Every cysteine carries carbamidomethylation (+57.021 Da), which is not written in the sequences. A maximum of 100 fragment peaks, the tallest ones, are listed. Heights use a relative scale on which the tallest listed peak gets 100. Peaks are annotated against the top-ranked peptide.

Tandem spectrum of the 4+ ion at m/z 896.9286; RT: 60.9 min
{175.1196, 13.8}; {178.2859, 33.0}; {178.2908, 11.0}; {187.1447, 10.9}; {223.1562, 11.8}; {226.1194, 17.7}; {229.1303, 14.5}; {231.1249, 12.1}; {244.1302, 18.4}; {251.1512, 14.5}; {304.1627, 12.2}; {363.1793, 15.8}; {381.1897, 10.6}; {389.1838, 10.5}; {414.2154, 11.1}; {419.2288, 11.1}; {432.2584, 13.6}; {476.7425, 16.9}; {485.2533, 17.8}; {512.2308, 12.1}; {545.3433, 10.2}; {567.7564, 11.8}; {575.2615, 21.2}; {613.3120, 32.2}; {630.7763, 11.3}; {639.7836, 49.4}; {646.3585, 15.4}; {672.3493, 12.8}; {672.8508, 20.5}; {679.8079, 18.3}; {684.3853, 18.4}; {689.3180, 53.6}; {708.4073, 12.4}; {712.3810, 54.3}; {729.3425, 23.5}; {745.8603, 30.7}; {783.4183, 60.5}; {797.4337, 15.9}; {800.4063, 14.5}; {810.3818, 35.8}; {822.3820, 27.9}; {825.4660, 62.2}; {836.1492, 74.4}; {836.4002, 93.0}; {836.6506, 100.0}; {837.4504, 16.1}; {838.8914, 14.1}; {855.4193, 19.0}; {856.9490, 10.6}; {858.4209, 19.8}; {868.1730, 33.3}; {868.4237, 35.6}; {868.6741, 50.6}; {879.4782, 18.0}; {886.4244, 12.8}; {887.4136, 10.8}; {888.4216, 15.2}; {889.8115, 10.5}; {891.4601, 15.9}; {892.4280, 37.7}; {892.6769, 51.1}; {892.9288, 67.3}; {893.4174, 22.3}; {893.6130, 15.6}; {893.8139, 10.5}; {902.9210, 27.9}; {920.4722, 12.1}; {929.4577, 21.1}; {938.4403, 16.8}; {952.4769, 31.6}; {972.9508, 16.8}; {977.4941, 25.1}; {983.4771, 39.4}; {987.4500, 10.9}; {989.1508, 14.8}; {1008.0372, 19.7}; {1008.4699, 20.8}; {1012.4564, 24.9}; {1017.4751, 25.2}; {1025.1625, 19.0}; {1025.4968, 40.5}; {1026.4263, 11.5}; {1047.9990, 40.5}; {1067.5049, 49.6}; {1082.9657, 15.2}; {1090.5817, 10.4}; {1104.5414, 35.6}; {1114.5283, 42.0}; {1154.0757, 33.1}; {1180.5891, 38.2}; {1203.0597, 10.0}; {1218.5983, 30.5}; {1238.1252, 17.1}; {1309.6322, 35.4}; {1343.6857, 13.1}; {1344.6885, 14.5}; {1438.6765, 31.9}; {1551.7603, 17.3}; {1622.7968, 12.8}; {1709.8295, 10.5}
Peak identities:
m/z 175.1196: y1
m/z 304.1627: y2
m/z 432.2584: y3
m/z 545.3433: y4
m/z 708.4073: y5
m/z 837.4504: y6
m/z 419.2288: y6++
m/z 952.4769: y7
m/z 476.7425: y7++
m/z 1067.5049: y8
m/z 1180.5891: y9
m/z 1309.6322: y10
m/z 1438.6765: y11
m/z 1551.7603: y12
m/z 1622.7968: y13
m/z 1709.8295: y14
m/z 855.4193: y14++
m/z 983.4771: y17++
m/z 1047.9990: y18++
m/z 1104.5414: y19++
m/z 1154.0757: y20++
m/z 1218.5983: y21++
m/z 858.4209: y22+++
m/z 929.4577: y25+++
m/z 1025.1625: y28+++
m/z 1114.5283: y30+++
m/z 836.1492: y30++++
m/z 868.1730: y31++++
m/z 244.1302: b2
m/z 381.1897: b3
m/z 512.2308: b4
m/z 1012.4564: b10
m/z 575.2615: b11++
m/z 639.7836: b12++
m/z 689.3180: b13++
m/z 745.8603: b14++
m/z 810.3818: b15++
m/z 838.8914: b16++
m/z 902.9210: b17++
m/z 938.4403: b18++
m/z 1017.4751: b20++
m/z 1203.0597: b23++
m/z 226.1194: b2-H2O
m/z 363.1793: b3-H2O
m/z 630.7763: b12-H2O++
m/z 972.9508: b19-H2O++
m/z 1008.4699: b20-H2O++
m/z 892.4280: precursor-H2O++++
m/z 892.6769: precursor-NH3++++
m/z 836.4002: y30++++ isotope
m/z 836.6506: y30++++ 2nd isotope
m/z 868.4237: y31++++ isotope
m/z 868.6741: y31++++ 2nd isotope
m/z 892.9288: precursor-NH3++++ isotope
m/z 1025.4968: y28+++ isotope
Possible peptides:
  DKHMTADAAAHEVIEGQASALEELDDEYLKER, probability 99%
Formula: C151H238N42O57S
Calculated monoisotopic mass: 3583.6737 Da
Bonds covered: 27 of 31
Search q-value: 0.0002
Protein match: Phosphoenolpyruvate-protein phosphotransferase (ptsI, P08839)
Residues: 95-126
Precursor neutral mass: 3583.685 Da

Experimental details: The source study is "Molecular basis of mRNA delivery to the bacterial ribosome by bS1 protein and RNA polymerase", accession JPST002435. organism=Escherichia coli. Conditions of this sample: fraction: peptide SEC fraction 7. Proteins were proteolysed with trypsin. Mass spectrometer: Orbitrap Fusion Lumos. Fragmentation method: HCD.